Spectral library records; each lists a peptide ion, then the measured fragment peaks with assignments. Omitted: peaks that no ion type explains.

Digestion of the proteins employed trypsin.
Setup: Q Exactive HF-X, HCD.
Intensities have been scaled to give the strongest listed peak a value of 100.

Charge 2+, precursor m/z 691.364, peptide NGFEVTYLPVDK
  102.057 : 3 = immonium E
  120.083 : 59 = immonium F
  129.104 : 4 = y1-H2O
  136.078 : 7 = immonium Y
  144.079 : 9 = a2
  147.115 : 6 = y1
  169.136 : 3 = int(PV-CO)
  172.074 : 34 = b2
  177.104 : 5 = int(GF-CO)
  197.132 : 2 = int(PV)
  201.126 : 6 = int(VT)
  205.100 : 6 = int(GF)
  229.122 : 3 = int(EV)
  244.133 : 2 = y2-H2O
  249.127 : 5 = int(FE-CO)
  262.144 : 16 = y2
  265.122 : 6 = int(TY)
  277.123 : 14 = int(FE)
  291.151 : 3 = a3
  301.134 : 5 = b3-H2O
  302.117 : 13 = b3-NH3
  312.160 : 14 = int(PVD)
  319.145 : 51 = b3
  330.169 : 4 = int(EVT)
  334.144 : 5 = int(GFE)
  346.181 : 3 = int(VTY-H2O)
  361.214 : 3 = y3
  364.191 : 2 = int(VTY)
  376.192 : 3 = int(FEV)
  378.207 : 2 = int(TYL)
  425.244 : 3 = int(LPVD)
  430.179 : 4 = b4-H2O
  431.164 : 7 = b4-NH3
  440.259 : 6 = y4-H2O
  448.190 : 16 = b4
  458.268 : 100 = y4
  493.240 : 2 = int(EVTY)
  553.341 : 2 = y5-H2O
  571.354 : 19 = y5
  631.284 : 2 = b6-NH3
  734.420 : 15 = y6
  835.468 : 46 = y7
  934.537 : 29 = y8
  1045.569 : 5 = y9-H2O
  1063.584 : 27 = y9
  1210.651 : 3 = y10
Chance of being right: 99%